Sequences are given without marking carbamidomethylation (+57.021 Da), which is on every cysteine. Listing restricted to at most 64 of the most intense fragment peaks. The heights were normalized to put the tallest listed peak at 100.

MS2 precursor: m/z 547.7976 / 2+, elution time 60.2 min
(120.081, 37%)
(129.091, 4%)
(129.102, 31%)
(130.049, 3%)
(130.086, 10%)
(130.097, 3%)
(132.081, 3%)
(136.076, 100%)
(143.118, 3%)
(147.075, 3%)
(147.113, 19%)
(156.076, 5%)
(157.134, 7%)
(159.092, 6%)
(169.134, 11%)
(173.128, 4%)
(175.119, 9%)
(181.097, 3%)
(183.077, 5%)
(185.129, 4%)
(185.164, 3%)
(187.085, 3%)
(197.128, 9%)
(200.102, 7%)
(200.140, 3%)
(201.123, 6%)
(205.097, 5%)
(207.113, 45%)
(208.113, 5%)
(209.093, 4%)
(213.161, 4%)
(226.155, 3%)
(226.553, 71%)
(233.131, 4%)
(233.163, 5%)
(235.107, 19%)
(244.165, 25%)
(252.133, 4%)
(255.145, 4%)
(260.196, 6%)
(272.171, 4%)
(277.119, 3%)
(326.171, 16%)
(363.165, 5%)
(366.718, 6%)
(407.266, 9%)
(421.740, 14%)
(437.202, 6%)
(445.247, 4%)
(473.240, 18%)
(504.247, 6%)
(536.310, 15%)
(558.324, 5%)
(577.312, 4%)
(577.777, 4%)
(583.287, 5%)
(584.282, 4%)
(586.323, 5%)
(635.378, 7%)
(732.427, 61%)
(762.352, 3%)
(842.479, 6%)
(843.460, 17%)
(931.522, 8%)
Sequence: YAQPVEFLK, confident, 99%
PTMs: none
Elemental formula: C53H79N11O14
Error: -0.1 ppm
Protein: Nucleoside-diphosphate sugar epimerase (Ferpe_0076, H9U9P5)
Precursor neutral mass: 1093.581 Da
Order taken from the database: none
Fragment matches: 120.081 Imm-F; 129.102 y1-H2O; 130.086 y1-NH3; 136.076 Imm-Y; 147.113 y1; 169.134 int. PV-CO; 197.128 int. PV; 200.102 int. AQ; 207.113 a2; 235.107 b2; 260.196 y2; 277.119 int. EF; 326.171 int. PVE; 363.165 b3; 366.718 y6(2+); 407.266 y3; 421.740 y7-H2O(2+); 473.240 int. PVEF; 536.310 y4; 586.323 int. PVEFL; 635.378 y5; 732.427 y6; 842.479 y7-H2O; 843.460 y7-NH3; 931.522 y8

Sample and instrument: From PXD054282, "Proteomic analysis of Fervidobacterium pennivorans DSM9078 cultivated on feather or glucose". Origin (species): Fervidobacterium pennivorans DSM 9078. Sample conditions: strain: DSM 9078; genome: CP003260. Proteins were subjected to digestion with trypsin. The instrument used was Orbitrap Exploris 480.